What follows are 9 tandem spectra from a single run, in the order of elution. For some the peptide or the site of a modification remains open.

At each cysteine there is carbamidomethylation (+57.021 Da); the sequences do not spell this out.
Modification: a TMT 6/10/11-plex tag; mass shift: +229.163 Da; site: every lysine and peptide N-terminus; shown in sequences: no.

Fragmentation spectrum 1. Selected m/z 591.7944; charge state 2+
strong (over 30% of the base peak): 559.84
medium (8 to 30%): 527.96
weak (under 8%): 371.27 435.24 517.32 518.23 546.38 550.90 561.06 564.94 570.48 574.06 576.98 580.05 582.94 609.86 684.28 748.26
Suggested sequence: M[Oxidation]QQDLM[Oxidation]R (confidence 60%)
Assignments: 435.24 y3 | 748.26 b4 | 582.94 prec-H2O^2

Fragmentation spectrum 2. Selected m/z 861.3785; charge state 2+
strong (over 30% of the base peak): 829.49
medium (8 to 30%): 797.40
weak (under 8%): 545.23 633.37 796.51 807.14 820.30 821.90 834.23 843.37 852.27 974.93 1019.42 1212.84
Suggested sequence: AM[Oxidation]QEFGTM[Oxidation]CTER (confidence 60%)
Assignments: none

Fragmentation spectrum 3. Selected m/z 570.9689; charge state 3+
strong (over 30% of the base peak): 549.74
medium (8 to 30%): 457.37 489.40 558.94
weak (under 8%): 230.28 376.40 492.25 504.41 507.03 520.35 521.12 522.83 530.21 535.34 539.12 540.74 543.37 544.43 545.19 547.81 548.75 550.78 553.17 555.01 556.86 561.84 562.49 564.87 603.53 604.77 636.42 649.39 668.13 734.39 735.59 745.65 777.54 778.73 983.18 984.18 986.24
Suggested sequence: M[Oxidation]REAEDMVQK (confidence 80%); else MREAEDM[Oxidation]VQK (confidence 10%)
Protein match: Mitotic spindle assembly checkpoint protein MAD1 (MAD1L1, Q9Y6D9)
Organism: Homo sapiens
Assignments (top candidate): 376.40 y1 | 504.41 y2 | 734.39 y4 | 489.40 b6^2 | 555.01 b7^2

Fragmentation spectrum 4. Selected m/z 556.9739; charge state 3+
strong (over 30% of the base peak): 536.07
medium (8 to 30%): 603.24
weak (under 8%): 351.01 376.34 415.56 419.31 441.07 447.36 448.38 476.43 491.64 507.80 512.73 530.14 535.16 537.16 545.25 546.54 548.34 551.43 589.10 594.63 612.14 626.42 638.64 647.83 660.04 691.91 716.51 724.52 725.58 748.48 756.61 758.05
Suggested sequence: IM[Oxidation]NM[Oxidation]EAGTLAK (confidence 60%)
Assignments: 376.34 y1 | 447.36 y2 | 603.24 b9-H2O^2 or b9-NH3^2 | 448.38 y2+i

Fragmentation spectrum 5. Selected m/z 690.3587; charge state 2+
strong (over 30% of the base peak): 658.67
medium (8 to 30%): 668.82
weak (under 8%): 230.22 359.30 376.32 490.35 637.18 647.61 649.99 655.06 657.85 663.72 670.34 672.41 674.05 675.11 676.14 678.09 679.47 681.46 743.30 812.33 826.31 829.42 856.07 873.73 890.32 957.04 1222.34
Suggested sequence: EMFGYM[Oxidation]K (confidence 90%)
Modifications: oxidation on M6
Elemental formula: C57[13C]8H100N10[15N]2O16S2
Share of listed intensity explained: 7%
Assignments: 376.32 y1 | 637.18 b3 | 676.14 b4-H2O | 681.46 prec-H2O^2

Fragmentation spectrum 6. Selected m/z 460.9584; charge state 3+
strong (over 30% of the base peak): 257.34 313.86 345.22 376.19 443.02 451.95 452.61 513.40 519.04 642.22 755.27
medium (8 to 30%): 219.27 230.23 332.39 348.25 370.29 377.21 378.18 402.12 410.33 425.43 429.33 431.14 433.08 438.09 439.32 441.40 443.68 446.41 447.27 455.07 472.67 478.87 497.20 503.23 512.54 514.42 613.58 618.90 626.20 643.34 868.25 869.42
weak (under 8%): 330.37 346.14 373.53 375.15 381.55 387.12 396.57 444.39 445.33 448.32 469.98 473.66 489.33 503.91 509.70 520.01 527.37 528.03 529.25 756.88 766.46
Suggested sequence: DPSLLLHK (confidence 99%)
Modifications: only the fixed ones
Elemental formula: C58[13C]8H111N13[15N]2O16
Share of listed intensity explained: 48%
Protein match: Malignant fibrous histiocytoma-amplified sequence 1 (MFHAS1, Q9Y4C4)
Organism: Homo sapiens
Assignments: 376.19 y1 | 513.40 y2 | 257.34 y2^2 | 626.20 y3 | 370.29 y4^2 | 519.04 y7^2 | 345.22 b1 | 529.25 b3 | 642.22 b4 | 755.27 b5 | 868.25 b6 | 503.23 b7^2 | 313.86 y6^3 or y3^2 | 455.07 prec-H2O^3 | 514.42 y2+i | 643.34 b4+i

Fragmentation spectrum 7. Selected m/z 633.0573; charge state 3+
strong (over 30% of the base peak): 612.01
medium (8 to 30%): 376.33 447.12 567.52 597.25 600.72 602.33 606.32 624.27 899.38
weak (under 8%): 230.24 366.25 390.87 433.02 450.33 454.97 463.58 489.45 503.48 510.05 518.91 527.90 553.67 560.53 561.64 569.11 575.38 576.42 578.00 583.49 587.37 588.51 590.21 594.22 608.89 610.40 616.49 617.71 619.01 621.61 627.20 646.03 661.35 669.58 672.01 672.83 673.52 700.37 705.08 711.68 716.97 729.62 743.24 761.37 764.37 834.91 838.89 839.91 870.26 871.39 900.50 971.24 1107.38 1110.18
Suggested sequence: KFSAIQM[Oxidation]QLK (confidence 99%)
Modifications: oxidation on M7
Elemental formula: C78[13C]12H152N17[15N]3O21S
Share of listed intensity explained: 11%
Assignments: 376.33 y1 | 489.45 y2 | 587.37 b1 | 567.52 b6^2 | 705.08 b8^2 | 447.12 y5^2 or b4^2

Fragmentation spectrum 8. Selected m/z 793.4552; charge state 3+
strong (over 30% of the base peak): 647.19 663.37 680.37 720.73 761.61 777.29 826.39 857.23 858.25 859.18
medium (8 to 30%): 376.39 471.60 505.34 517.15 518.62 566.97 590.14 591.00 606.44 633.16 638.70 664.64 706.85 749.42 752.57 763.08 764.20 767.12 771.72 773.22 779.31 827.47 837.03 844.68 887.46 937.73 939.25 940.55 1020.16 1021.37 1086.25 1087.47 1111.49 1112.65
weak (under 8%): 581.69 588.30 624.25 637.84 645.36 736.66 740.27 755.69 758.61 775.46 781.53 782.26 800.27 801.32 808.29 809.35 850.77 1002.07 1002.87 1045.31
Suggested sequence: VRPLNPEGSLFLYGTEK (confidence 99%)
Modifications: only the fixed ones
Elemental formula: C104[13C]8H178N24[15N]2O30
Share of listed intensity explained: 43%
Protein match: Serine/threonine-protein kinase MRCK gamma (CDC42BPG, Q6DT37)
Organism: Homo sapiens
Assignments: 376.39 y1 | 505.34 y2 | 606.44 y3 | 663.37 y4 | 826.39 y5 | 647.19 b10^2 | 720.73 b11^2 | 777.29 b12^2 | 858.25 b13^2 | 887.46 b14^2 | 937.73 b15^2 | 1002.07 b16^2 | 588.30 y3-H2O | 645.36 y4-H2O | 637.84 b10-H2O^2 | 781.53 a5 | 827.47 y5+i

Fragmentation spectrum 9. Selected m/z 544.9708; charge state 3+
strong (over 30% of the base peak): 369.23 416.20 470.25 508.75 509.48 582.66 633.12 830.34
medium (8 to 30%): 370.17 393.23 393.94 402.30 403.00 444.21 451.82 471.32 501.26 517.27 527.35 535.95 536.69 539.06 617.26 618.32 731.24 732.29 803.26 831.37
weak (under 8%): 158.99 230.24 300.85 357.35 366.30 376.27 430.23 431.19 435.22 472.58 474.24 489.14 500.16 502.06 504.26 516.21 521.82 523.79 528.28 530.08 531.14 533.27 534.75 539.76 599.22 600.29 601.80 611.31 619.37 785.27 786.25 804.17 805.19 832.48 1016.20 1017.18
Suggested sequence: TEASLVWFTPPR (confidence 99%)
Modifications: only the fixed ones
Elemental formula: C74[13C]4H118N17[15N]O20
Share of listed intensity explained: 67%
Protein match: DNA polymerase subunit gamma-2 (POLG2, Q9UHN1)
Organism: Homo sapiens
Assignments: 369.23 y3 | 470.25 y4 | 617.26 y5 | 803.26 y6 | 402.30 y6^2 | 451.82 y7^2 | 731.24 b5 | 830.34 b6 | 416.20 b6^2 | 582.66 b8^2 | 633.12 b9^2 | 599.22 y5-H2O | 393.23 y6-H2O^2 | 508.75 b7^2 or y8^2 | 539.06 prec-H2O^3 | 158.99 immonium W | 370.17 y3+i | 471.32 y4+i | 732.29 b5+i | 804.17 y6+i | 831.37 b6+i

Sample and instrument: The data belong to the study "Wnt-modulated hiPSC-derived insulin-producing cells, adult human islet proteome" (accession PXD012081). Species sampled: Homo sapiens. The sample: run type: fraction series; material: hiPSC-derived pancreatic endocrine cells and adult pancreatic islets (mixed in TMT pool); extract: basic pH reversed-phase peptide fraction. Peptides were generated by digestion with trypsin. Acquisition: CID on Orbitrap Fusion. Low-resolution MS/MS; allow 0.5 m/z on fragment masses.